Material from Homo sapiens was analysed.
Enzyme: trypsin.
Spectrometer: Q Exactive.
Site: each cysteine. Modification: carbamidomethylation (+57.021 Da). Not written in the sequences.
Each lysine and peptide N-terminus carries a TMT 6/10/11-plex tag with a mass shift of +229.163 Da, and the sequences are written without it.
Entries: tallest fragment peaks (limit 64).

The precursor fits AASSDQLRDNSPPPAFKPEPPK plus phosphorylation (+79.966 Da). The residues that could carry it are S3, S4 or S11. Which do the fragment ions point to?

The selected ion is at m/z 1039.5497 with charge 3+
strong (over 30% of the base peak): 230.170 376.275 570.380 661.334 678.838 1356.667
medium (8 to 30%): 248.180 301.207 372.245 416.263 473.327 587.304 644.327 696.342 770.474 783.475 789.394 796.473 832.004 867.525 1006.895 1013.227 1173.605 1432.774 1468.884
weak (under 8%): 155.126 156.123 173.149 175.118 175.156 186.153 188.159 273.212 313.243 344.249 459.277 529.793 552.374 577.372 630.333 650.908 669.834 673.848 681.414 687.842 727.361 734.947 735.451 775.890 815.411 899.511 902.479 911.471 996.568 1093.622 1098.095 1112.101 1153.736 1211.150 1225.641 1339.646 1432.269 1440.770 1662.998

The peptide is AASSDQLRDNS(+79.97)PPPAFKPEPPK, with the modification on S11. The assignment to S11 agrees with b9 2+ at 587.304, b5 at 661.334 and b6 at 789.394, while the assignment to S4 does not. Checked against b9 2+ at 587.304, b5 at 661.334 and b6 at 789.394: S11 fits, no fit for S3.

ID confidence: 99%
Fragment ions:
- 230.170: intact tag
- 273.212: a1
- 301.207: b1
- 344.249: a2
- 372.245: b2
- 376.275: y1
- 459.277: b3
- 473.327: y2
- 529.793: b8 2+
- 552.374: y3-H2O
- 570.380: y3
- 577.372: y6 2+
- 587.304: b9 2+
- 644.327: b10 2+
- 650.908: y7 2+
- 661.334: b5
- 678.838: b11-H3PO4 2+
- 681.414: y4-H2O
- 727.361: b12-H3PO4 2+
- 734.947: y9 2+
- 735.451: y9 2+ isotope
- 770.474: int. PPAFK
- 775.890: b13-H3PO4 2+
- 783.475: y10 2+
- 789.394: b6
- 796.473: y5
- 832.004: y11 2+
- 867.525: int. PPPAFK
- 902.479: b7
- 1006.895: precursor-H3PO4 3+
- 1112.101: b17-H3PO4 2+
- 1153.736: y6
- 1173.605: b9
- 1356.667: b11-H3PO4
- 1468.884: y9
- 1662.998: y11